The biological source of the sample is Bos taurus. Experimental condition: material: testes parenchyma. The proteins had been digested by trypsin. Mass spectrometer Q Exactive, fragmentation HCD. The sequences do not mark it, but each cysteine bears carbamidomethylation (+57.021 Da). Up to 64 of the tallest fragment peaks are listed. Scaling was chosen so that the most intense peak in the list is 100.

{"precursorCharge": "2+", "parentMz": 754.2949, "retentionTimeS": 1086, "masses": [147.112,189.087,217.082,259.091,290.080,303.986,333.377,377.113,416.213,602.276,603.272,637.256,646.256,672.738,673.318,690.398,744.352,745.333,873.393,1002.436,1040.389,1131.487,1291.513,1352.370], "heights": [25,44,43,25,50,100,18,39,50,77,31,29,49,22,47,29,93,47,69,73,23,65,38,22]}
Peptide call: SECEEEAAGEGPDK (confidence 0.99)
Precursor mass error: -1.8 ppm; Protein: Nuclear receptor corepressor 2 (NCOR2, A0A3Q1MY21); Residues: 869-882; Protein's organism: Bos taurus; Observed mass: 1506.575 Da
Matched peaks:
147.112	y1
416.213	y4
602.276	y6
673.318	y7
744.352	y8
873.393	y9
1002.436	y10
1131.487	y11
1291.513	y12
646.256	y12^2
217.082	b2
377.113	b3
637.256	y12-H2O^2
189.087	a2
259.091	internal EE
290.080	internal EC